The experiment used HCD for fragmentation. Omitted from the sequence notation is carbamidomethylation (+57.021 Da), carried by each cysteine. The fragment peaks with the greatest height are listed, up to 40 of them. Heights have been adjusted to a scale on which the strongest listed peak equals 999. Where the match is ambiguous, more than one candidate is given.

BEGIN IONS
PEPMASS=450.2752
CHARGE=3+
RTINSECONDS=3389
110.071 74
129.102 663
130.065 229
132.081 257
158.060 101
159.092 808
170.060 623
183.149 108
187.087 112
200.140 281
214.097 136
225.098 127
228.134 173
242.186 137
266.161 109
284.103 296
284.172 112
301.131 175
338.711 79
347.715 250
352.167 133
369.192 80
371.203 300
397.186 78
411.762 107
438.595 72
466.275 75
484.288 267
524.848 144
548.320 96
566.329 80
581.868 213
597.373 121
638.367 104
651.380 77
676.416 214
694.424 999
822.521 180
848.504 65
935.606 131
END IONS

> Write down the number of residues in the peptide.
Number of residues: 11.

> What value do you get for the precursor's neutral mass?
Neutral mass = 3 × (m/z − 1.00728) = 1347.804 Da.

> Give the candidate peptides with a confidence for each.
WNILKPLISHK
Estimated confidence: confident, 99%

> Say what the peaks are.
284.172  y2
371.203  y3
484.288  y4
597.373  y5
694.424  y6
347.715  y6++
822.521  y7
411.762  y7++
935.606  y8
524.848  y9++
581.868  y10++
301.131  b2
129.102  y1-H2O
266.161  y2-H2O
466.275  y4-H2O
676.416  y6-H2O
338.711  y6-H2O++
284.103  b2-NH3
397.186  b3-NH3
638.367  b5-NH3
848.504  b7-NH3
200.140  int. NI-CO
225.098  int. SH
228.134  int. NI
242.186  int. LK
548.320  int. PLISH
110.071  immonium H
159.092  immonium W

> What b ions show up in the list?
b2.

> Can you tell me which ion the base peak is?
That's y6 at m/z 694.424, in other words the last 6 residues (PLISHK), charge 1+.